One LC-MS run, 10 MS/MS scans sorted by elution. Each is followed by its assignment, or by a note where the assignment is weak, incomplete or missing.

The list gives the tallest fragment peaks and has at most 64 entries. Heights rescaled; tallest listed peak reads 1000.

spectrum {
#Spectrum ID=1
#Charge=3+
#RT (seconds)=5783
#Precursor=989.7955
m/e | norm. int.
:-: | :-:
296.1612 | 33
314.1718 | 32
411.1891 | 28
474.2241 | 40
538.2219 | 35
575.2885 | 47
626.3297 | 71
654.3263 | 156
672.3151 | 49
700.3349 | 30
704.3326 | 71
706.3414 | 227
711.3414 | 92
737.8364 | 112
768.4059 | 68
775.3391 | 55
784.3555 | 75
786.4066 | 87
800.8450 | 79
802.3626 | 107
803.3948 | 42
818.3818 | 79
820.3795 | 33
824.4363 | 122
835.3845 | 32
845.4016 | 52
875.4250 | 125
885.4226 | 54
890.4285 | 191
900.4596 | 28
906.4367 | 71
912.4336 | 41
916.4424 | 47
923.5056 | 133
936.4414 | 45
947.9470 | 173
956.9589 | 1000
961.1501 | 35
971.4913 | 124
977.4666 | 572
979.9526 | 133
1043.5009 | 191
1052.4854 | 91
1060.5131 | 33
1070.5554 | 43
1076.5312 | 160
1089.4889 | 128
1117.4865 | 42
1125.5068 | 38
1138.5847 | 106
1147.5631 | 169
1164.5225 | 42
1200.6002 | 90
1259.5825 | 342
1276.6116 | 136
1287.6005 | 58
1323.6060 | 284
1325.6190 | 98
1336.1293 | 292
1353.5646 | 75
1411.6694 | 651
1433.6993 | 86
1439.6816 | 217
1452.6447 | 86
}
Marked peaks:
| m/z | ion |
|---|---|
| 575.2885 | y5 |
| 704.3326 | y6 |
| 803.3948 | y7 |
| 890.4285 | y8 |
| 977.4666 | y9 |
| 1052.4854 | y20-NH3++ |
| 1076.5312 | y10 |
| 1147.5631 | y11 |
| 1259.5825 | y12-NH3 |
| 1276.6116 | y12 |
ID: AVESC[Carbamidomethyl]EGIQTDSKEGVEAVSSVENTANR via the M+1 peak (probable, 85%)
Matched intensity: 23%
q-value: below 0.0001

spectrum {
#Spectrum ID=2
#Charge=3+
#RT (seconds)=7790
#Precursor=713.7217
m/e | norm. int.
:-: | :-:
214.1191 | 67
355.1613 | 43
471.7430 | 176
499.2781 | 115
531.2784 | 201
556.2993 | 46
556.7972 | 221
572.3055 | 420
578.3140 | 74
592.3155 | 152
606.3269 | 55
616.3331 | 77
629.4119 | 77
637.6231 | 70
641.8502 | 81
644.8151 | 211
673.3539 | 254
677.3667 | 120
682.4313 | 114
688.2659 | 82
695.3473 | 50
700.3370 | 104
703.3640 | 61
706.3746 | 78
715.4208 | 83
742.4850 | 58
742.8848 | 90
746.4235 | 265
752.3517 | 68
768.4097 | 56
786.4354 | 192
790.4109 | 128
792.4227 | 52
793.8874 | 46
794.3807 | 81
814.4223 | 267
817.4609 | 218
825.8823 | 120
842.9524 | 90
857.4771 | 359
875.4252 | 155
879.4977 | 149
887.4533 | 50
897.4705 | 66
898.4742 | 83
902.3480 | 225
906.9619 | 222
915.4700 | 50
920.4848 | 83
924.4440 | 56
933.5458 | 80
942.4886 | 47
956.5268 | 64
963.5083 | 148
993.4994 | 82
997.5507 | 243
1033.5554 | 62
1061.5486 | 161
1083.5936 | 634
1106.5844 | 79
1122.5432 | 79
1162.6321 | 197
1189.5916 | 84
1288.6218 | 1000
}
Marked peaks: none made
ID: unassigned

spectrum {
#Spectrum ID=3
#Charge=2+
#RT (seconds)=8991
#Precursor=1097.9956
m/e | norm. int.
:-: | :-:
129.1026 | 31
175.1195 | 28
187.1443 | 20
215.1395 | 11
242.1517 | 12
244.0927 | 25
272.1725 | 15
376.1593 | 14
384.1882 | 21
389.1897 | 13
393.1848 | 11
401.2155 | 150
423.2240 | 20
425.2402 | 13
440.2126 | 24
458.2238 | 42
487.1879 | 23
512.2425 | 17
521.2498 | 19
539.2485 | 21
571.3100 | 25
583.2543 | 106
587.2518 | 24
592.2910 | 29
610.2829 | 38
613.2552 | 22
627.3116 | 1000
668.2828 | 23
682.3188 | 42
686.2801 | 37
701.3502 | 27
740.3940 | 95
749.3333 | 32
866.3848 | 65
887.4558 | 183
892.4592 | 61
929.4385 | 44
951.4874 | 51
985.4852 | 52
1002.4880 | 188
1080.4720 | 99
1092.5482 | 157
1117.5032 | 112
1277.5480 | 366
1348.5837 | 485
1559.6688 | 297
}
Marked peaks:
| m/z | ion |
|---|---|
| 175.1195 | y1 |
| 187.1443 | a2 |
| 215.1395 | b2 |
| 242.1517 | internal IQ |
| 244.0927 | internal QD |
| 384.1882 | y3-NH3 |
| 401.2155 | y3 |
| 440.2126 | b4-H2O |
| 458.2238 | b4 |
| 512.2425 | y4-H2O |
| 571.3100 | b5 |
| 610.2829 | y5-NH3 |
| 627.3116 | y5 |
| 740.3940 | y6 |
| 887.4558 | y7 |
| 1002.4880 | y8 |
| 1117.5032 | y9 |
| 1277.5480 | y10 |
| 1348.5837 | y11 |
ID: TIQDLM[Oxidation]QAC[Carbamidomethyl]DDFIPEPER via the M+1 peak (confident, 98%)
Matched intensity: 68%
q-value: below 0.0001

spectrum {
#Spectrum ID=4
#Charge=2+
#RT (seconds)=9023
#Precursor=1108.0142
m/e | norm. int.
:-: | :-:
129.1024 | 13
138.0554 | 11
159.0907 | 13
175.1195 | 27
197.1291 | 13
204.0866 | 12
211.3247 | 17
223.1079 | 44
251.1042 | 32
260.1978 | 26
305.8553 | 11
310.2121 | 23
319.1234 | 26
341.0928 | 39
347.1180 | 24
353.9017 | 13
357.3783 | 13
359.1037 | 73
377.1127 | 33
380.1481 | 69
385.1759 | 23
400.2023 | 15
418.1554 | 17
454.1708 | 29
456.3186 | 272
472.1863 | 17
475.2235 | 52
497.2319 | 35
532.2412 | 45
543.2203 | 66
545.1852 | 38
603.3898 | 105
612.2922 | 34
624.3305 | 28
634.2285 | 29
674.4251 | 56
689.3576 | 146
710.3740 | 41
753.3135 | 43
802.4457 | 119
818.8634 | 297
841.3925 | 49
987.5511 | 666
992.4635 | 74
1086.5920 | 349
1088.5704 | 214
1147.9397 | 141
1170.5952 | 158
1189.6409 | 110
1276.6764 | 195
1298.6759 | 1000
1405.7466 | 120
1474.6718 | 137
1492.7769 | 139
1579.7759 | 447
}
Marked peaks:
| m/z | ion |
|---|---|
| 129.1024 | y1-H2O |
| 159.0907 | W immonium |
| 260.1978 | y2 |
| 310.2121 | internal PVL |
| 359.1037 | b3-H2O |
| 377.1127 | b3 |
| 418.1554 | internal C[Carbamidomethyl]WA |
| 456.3186 | y4 |
| 532.2412 | internal PSEAF |
| 545.1852 | b4-H2O |
| 603.3898 | y5 |
| 634.2285 | b5 |
| 674.4251 | y6 |
| 987.5511 | y9 |
| 1189.6409 | y11 |
| 1276.6764 | y12 |
| 1492.7769 | y14 |
| 1579.7759 | y15 |
ID: ESC[Carbamidomethyl]WASSESTTPSEAFPVLK via the M+2 peak (confident, 99%)
Matched intensity: 39%
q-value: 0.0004

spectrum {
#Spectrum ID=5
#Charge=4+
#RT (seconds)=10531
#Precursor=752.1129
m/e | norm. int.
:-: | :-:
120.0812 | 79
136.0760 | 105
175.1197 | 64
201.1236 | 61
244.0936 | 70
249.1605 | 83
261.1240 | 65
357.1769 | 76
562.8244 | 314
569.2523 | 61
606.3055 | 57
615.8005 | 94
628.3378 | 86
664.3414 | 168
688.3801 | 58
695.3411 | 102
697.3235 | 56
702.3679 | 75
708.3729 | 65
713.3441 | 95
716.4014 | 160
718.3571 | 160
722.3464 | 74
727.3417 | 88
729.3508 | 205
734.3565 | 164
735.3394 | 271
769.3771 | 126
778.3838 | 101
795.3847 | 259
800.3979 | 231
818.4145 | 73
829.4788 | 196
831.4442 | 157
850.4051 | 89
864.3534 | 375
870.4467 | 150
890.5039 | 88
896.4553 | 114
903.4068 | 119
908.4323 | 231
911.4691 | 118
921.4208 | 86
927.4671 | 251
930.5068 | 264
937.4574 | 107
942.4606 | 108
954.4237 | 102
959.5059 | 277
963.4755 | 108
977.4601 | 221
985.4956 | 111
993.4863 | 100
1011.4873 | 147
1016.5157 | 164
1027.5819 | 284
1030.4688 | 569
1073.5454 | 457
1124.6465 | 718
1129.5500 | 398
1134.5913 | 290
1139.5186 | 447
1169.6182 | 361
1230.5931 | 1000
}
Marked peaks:
| m/z | ion |
|---|---|
| 120.0812 | F immonium |
| 136.0760 | Y immonium |
| 249.1605 | a2 |
| 615.8005 | y10++ |
| 795.3847 | y13++ |
| 850.4051 | y14-H2O++ |
| 870.4467 | y7 |
| 993.4863 | b8-H2O |
| 1011.4873 | b8 |
| 1030.4688 | y8 |
| 1129.5500 | y9 |
| 1230.5931 | y10 |
ID: LYADKYQEEFQPYVTVC[Carbamidomethyl]THAVWEK via the M+1 peak (probable, 90%)
Matched intensity: 26%
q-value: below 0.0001

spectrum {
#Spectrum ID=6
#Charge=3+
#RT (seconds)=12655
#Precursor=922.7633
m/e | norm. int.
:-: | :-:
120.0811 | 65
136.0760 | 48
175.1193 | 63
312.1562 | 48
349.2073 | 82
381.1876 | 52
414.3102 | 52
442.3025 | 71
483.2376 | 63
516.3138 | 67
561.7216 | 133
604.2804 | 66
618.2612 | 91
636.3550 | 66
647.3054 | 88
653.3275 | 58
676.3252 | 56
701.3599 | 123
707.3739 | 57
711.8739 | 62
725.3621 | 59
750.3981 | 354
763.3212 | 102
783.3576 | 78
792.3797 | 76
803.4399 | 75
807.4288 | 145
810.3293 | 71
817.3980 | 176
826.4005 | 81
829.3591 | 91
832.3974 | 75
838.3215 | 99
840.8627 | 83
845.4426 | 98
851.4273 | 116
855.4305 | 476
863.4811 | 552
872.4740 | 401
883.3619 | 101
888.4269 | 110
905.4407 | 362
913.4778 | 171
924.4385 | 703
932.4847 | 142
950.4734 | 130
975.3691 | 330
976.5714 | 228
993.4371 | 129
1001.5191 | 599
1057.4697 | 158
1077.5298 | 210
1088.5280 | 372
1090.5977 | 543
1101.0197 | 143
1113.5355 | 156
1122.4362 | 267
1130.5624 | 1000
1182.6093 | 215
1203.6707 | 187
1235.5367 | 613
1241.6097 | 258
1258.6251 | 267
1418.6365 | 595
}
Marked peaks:
| m/z | ion |
|---|---|
| 120.0811 | F immonium |
| 175.1193 | y1 |
| 516.3138 | y4 |
| 561.7216 | b10++ |
| 618.2612 | b11++ |
| 810.3293 | b14-NH3++ |
| 838.3215 | b8 |
| 872.4740 | y7 |
| 883.3619 | b15++ |
| 975.3691 | b9 |
| 1001.5191 | y8 |
| 1113.5355 | y9-NH3 |
| 1122.4362 | b10 |
| 1130.5624 | y9 |
| 1235.5367 | b11 |
| 1241.6097 | y10-NH3 |
| 1258.6251 | y10 |
| 1418.6365 | y11 |
ID: C[Pyro-carbamidomethyl]VTNADGHHFLLC[Carbamidomethyl]QEEENIDILR (likely, 65%)

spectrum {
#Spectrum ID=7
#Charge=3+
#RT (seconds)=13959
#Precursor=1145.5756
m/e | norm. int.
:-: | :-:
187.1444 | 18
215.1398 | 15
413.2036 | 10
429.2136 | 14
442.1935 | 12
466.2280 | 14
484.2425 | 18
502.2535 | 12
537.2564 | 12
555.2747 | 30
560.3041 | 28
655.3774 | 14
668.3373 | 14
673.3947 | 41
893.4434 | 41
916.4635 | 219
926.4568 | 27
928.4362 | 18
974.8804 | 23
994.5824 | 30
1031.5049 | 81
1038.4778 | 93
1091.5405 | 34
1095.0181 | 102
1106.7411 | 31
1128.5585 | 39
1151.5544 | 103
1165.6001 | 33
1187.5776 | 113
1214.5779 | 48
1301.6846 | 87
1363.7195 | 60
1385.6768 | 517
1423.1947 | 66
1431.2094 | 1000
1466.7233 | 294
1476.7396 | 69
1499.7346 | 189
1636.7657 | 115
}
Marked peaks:
| m/z | ion |
|---|---|
| 187.1444 | a2 |
| 215.1398 | b2 |
| 413.2036 | b4-H2O |
| 484.2425 | b5-H2O |
| 502.2535 | b5 |
| 555.2747 | b6-H2O |
| 560.3041 | y4 |
| 673.3947 | internal PYSVLL |
| 916.4635 | y7 |
| 1031.5049 | y8 |
| 1038.4778 | y18++ |
| 1095.0181 | y19++ |
| 1151.5544 | y20++ |
| 1187.5776 | y10 |
| 1385.6768 | y12 |
| 1431.2094 | y25++ |
| 1466.7233 | y26++ |
| 1499.7346 | y13 |
| 1636.7657 | y14 |
ID: TLESAAPYSVLLLHAC[Carbamidomethyl]AHNPTGVDLNEAQWR via the M+1 peak (probable, 90%)
Matched intensity: 81%
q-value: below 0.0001

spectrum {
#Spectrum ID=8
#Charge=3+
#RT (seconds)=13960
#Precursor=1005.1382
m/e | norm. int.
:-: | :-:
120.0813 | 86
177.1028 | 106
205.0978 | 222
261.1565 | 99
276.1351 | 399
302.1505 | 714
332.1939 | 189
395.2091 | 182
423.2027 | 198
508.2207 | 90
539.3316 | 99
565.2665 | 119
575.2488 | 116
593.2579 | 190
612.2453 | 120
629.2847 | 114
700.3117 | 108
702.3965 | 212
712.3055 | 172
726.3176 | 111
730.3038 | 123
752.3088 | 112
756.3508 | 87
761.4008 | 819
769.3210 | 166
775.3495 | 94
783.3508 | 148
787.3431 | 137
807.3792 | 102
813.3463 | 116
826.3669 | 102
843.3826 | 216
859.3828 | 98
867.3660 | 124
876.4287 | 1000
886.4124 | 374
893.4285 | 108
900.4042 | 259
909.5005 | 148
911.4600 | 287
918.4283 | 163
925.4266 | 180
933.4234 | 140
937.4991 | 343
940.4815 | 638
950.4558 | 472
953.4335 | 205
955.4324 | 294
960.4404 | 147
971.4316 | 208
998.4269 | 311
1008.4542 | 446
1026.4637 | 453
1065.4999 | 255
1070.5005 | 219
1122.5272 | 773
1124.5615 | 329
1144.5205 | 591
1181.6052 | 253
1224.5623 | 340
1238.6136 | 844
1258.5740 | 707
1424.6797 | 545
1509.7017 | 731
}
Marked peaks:
| m/z | ion |
|---|---|
| 120.0813 | F immonium |
| 177.1028 | a2 |
| 205.0978 | b2 |
| 261.1565 | y2 |
| 276.1351 | b3 |
| 332.1939 | y3 |
| 395.2091 | a4 |
| 423.2027 | b4 |
| 761.4008 | y7 |
| 807.3792 | y15++ |
| 876.4287 | y8 |
| 886.4124 | y17++ |
| 950.4558 | y18++ |
| 1144.5205 | y10 |
| 1224.5623 | b11-H2O |
| 1258.5740 | y11 |
ID: GFAFVSYDNIQSAANAVNHMN[Deamidated]GC[Carbamidomethyl]LVANK (probable, 90%)
Matched intensity: 33%
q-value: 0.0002

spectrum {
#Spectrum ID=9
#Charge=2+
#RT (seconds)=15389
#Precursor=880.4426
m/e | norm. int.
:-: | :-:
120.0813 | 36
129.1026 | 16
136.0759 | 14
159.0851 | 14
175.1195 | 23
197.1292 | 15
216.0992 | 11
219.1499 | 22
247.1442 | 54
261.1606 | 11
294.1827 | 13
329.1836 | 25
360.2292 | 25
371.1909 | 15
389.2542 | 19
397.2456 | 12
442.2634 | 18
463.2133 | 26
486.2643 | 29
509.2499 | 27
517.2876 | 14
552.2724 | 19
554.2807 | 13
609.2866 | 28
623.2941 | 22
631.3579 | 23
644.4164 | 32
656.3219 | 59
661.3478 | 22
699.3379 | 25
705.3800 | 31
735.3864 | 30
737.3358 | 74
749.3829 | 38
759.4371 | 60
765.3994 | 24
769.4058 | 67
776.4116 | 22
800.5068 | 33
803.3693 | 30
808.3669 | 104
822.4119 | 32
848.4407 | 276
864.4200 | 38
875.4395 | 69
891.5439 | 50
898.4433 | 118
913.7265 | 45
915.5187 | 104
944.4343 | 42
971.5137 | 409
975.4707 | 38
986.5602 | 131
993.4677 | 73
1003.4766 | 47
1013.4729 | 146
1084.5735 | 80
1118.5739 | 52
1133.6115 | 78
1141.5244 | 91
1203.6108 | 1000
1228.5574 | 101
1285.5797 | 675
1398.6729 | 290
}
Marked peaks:
| m/z | ion |
|---|---|
| 120.0813 | F immonium |
| 136.0759 | Y immonium |
| 175.1195 | y1 |
| 216.0992 | internal SGA |
| 219.1499 | a2 |
| 247.1442 | b2 |
| 360.2292 | b3 |
| 509.2499 | y5 |
| 656.3219 | y6 |
| 769.4058 | y7 |
| 898.4433 | y8 |
| 1013.4729 | y9 |
| 1084.5735 | b11-H2O |
| 1141.5244 | y11 |
| 1228.5574 | y12 |
| 1285.5797 | y13 |
| 1398.6729 | y14 |
ID: VFLLGSGADELFGGYGR via the M+2 peak (probable, 90%)
Matched intensity: 35%
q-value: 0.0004

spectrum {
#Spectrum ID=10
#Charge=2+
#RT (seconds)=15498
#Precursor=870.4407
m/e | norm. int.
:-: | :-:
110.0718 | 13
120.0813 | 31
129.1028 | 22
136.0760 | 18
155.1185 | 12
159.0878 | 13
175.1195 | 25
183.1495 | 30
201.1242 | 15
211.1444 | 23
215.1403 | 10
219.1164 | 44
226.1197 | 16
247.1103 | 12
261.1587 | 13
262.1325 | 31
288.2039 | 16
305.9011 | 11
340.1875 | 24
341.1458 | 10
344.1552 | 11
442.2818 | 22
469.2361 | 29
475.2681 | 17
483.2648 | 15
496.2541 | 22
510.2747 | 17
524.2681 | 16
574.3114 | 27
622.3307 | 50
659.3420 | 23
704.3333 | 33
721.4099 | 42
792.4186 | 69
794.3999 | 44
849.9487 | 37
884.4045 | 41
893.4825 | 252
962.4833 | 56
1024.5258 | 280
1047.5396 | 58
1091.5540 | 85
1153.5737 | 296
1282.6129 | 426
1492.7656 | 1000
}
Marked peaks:
| m/z | ion |
|---|---|
| 120.0813 | F immonium |
| 175.1195 | y1 |
| 183.1495 | internal PL-CO |
| 211.1444 | internal PL |
| 219.1164 | a2 |
| 247.1103 | b2 |
| 340.1875 | internal PLE |
| 475.2681 | y4 |
| 622.3307 | y5 |
| 721.4099 | y6 |
| 893.4825 | y8 |
| 1024.5258 | y9 |
| 1153.5737 | y10 |
| 1282.6129 | y11 |
| 1492.7656 | y13 |
ID: M[Oxidation]VPLEEMTAVFNSVR via the M+1 peak (probable, 90%)
Matched intensity: 76%
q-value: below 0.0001

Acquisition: Species listed for the study: Homo sapiens and Toxoplasma gondii RH. Recorded for this sample: strain: RH AP2XII-1 mAID / AP2XI-2 mAID; material: infected human foreskin fibroblast cells; genotype: AP2XII-1 and AP2XI-2 conditional double knockdown (auxin-inducible degron); treatment: indole-3-acetic acid (AP2 depletion); time: 48 h; medium: DMEM with 10% fetal bovine serum. The enzyme used for digestion was trypsin. Run on Q Exactive HF.